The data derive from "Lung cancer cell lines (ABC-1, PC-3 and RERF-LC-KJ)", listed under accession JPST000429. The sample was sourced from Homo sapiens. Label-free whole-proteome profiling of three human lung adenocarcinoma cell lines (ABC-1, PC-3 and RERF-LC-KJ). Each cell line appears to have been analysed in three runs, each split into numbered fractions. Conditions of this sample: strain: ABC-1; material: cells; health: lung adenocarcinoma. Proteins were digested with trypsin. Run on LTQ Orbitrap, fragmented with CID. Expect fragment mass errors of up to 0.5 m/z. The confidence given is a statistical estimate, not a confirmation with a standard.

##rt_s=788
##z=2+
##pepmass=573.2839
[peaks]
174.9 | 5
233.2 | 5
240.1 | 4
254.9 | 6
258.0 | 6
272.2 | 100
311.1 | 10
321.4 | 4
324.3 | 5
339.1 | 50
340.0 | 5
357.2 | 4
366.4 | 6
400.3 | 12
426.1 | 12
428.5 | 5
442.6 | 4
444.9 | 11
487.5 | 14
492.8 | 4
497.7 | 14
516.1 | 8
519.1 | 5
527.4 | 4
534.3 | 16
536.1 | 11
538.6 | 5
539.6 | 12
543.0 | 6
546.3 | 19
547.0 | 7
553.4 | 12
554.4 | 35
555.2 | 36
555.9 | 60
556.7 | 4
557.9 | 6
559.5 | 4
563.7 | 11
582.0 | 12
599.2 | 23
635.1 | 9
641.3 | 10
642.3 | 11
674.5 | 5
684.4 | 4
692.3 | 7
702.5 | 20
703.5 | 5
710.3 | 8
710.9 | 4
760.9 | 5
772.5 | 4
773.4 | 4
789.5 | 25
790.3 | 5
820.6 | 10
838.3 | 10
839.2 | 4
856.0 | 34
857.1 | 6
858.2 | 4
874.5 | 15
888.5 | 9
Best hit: EQVSQSSQPR
Assignment confidence: 99%
Mods: none
Calculated monoisotopic mass: 1144.5473 Da
Explained intensity: 40%
Bond coverage: 6 of 9
Order not fixed by the main ion series: E1-Q2, Q5-S6, P9-R10
Fragment assignments:
m/z 272.2: y2
m/z 339.1: b3-H2O
m/z 554.4: b5-H2O
m/z 789.5: y7
m/z 702.5: y6
m/z 874.5: b8
m/z 487.5: y4
m/z 400.3: y3
m/z 444.9: y8^2+
m/z 642.3: b6-NH3
m/z 888.5: y8
m/z 703.5: y6 isotope
m/z 240.1: b2-H2O
m/z 772.5: y7-NH3
m/z 357.2: b3
m/z 684.4: y6-H2O